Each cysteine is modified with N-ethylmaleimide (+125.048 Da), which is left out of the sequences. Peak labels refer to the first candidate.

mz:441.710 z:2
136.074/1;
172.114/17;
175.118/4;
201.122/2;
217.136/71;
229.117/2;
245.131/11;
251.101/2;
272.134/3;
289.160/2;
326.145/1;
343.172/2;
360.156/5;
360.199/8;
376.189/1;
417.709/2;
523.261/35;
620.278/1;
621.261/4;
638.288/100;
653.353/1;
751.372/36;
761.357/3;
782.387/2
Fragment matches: {"175.118": "y1 +R", "289.160": "y2 +N", "360.199": "y3 +A", "523.261": "y4 +Y", "638.288": "y5 +D", "751.372": "y6 +L", "376.189": "y6^2", "245.131": "b2 +ML", "360.156": "b3 +D", "272.134": "y2-NH3", "343.172": "y3-NH3", "620.278": "y5-H2O", "621.261": "y5-NH3", "217.136": "a2", "201.122": "internal LD-CO", "229.117": "internal LD", "136.074": "immonium Y"}
Possible sequences:
#1 MLDYANR, probability 99%
PTMs: none | Calculated mass: 881.4065 Da | Matched intensity: 91% | Protein match: Eukaryotic translation initiation factor 3 subunit C (NIP1, A0A511KBN6) | Order not shown by the fragments: none

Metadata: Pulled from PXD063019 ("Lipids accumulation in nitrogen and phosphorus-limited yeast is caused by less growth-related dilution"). The study covers Yarrowia lipolytica and Rhodotorula toruloides. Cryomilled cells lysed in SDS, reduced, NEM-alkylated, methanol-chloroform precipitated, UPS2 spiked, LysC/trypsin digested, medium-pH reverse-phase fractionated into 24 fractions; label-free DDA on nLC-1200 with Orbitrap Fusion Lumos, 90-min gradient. Sample conditions: strain: IFO0880; material: cells; method: label-free data-dependent acquisition, Orbitrap Fusion Lumos. enzyme=trypsin. MS2 fragmentation method: HCD.